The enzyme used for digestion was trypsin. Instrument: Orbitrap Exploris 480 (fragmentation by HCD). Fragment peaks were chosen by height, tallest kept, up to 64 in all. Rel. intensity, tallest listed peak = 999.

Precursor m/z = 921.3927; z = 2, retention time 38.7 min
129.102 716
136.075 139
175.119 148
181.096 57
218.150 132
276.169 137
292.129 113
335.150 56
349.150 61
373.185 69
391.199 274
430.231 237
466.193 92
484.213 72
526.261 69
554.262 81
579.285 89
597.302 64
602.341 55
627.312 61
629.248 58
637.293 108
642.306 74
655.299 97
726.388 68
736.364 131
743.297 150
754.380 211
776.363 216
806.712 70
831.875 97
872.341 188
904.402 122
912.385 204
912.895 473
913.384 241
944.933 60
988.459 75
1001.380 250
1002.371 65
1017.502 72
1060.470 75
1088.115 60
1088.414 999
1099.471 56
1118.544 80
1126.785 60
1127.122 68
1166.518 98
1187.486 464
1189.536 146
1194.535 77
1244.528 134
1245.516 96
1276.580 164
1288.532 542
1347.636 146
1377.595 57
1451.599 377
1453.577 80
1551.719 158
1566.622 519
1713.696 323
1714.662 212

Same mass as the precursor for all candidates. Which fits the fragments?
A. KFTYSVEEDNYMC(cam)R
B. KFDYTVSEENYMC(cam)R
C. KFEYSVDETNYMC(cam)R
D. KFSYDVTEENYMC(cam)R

Answer: B
Count the b and y ions that match: 10 for A, 17 for B, 12 for C and 11 for D.

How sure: confident
Matched peaks: 136.075 -> immonium Y | 175.119 -> y_1 | 276.169 -> b_2 | 335.150 -> y_2 | 373.185 -> b_3-H2O | 391.199 -> b_3 | 466.193 -> y_3 | 554.262 -> b_4 | 629.248 -> y_4 | 637.293 -> b_5-H2O | 726.388 -> a_6 | 736.364 -> b_6-H2O | 743.297 -> y_5 | 754.380 -> b_6 | 872.341 -> y_6 | 912.385 -> prec-H2O^2 | 1001.380 -> y_7 | 1088.414 -> y_8 | 1187.486 -> y_9 | 1288.532 -> y_10 | 1451.599 -> y_11 | 1566.622 -> y_12 | 1713.696 -> y_13